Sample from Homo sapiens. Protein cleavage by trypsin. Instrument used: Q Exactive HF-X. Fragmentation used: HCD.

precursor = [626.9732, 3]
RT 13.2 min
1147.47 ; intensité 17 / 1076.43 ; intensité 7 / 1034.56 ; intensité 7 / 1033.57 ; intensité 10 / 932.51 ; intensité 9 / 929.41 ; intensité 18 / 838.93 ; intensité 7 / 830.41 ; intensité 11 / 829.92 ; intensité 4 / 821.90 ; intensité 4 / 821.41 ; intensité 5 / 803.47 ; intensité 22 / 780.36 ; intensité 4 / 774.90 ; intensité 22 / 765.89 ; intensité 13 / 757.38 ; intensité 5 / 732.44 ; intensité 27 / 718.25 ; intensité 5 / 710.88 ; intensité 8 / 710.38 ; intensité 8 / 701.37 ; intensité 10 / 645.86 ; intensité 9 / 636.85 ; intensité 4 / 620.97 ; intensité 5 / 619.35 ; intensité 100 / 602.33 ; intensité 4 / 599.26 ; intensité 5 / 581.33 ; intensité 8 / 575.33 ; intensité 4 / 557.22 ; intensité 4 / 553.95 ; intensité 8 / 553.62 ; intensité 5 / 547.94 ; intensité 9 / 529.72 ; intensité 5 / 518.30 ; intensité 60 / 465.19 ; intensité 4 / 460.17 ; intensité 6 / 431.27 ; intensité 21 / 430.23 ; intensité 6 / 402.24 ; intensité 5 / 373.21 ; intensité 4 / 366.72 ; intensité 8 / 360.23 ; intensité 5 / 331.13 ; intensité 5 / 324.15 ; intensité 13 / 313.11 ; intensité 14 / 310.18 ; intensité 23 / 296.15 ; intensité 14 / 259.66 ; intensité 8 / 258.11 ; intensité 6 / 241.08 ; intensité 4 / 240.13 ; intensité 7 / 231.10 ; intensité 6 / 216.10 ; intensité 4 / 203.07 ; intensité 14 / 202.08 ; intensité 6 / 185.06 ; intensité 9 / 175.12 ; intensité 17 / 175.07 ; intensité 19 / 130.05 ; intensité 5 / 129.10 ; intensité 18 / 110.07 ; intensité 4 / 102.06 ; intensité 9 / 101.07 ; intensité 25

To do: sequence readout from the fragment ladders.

For the precursor at m/z 626.9732 in charge state 3+, the neutral mass is 1877.898 Da.

The y series is read from the C-terminus and starts from water plus a proton (19.018):
y1 175.12: +156.10 = R
y2 360.23: +185.11 = K(+57.02)
y3 431.27: +71.04 = A
y4 518.30: +87.03 = S
y5 619.35: +101.05 = T
y6 732.44: +113.09 = L/I
y7 803.47: +71.03 = A
y8 932.51: +129.04 = E
y9 1033.57: +101.06 = T
MH+ - last y ion: 845.34 = an unread stretch

b fragments, read from the N-terminus, starting with one proton (1.007):
b2 203.07: +202.06 = a gap (could be A + M, or D + S, in either order)
b3 331.13: +128.06 = Q
b4 460.17: +129.04 = E
b6 718.25: +258.08 = tentatively E + E
b? 1076.43: +358.18 = an unread stretch
b? 1147.47: +71.04 = A

From b 718.25, y 1033.57 and the neutral mass: 128.09 = K

What the steps support is <gap 202.06>QE<gap 258.08>KTEALTSAK(cam)R; they leave the rest open. Leu and Ile weigh the same, so both are written L.

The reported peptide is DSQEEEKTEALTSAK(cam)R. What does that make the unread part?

- DS: calculated 202.059, observed 202.06
- EE: calculated 258.085, observed 258.08
Peptide mass: 1877.897 Da (calculated).

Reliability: highly likely
Fragment assignments: 101.07 [Imm-Q] | 102.06 [Imm-E] | 175.07 [a2] | 175.12 [y1] | 185.06 [b2-H2O] | 203.07 [b2] | 216.10 [int. SQ] | 231.10 [int. TE] | 258.11 [int. QE] | 259.66 [y4++] | 310.18 [y5++] | 313.11 [b3-H2O] | 331.13 [b3] | 360.23 [y2] | 366.72 [y6++] | 373.21 [int. ALTS] | 402.24 [y7++] | 430.23 [int. KTEA] | 431.27 [y3] | 460.17 [b4] | 465.19 [b8-H2O++] | 518.30 [y4] | 529.72 [b9-H2O++] | 581.33 [y10++] | 602.33 [y5-NH3] | 619.35 [y5] | 620.97 [p-H2O+++] | 636.85 [y11-H2O++] | 645.86 [y11++] | 701.37 [y12-H2O++] | 710.38 [y12++] | 718.25 [b6] | 732.44 [y6] | 765.89 [y13-H2O++] | 774.90 [y13++] | 803.47 [y7] | 829.92 [y14-H2O++] | 830.41 [y14-NH3++] | 838.93 [y14++] | 932.51 [y8] | 1033.57 [y9] | 1076.43 [b9] | 1147.47 [b10]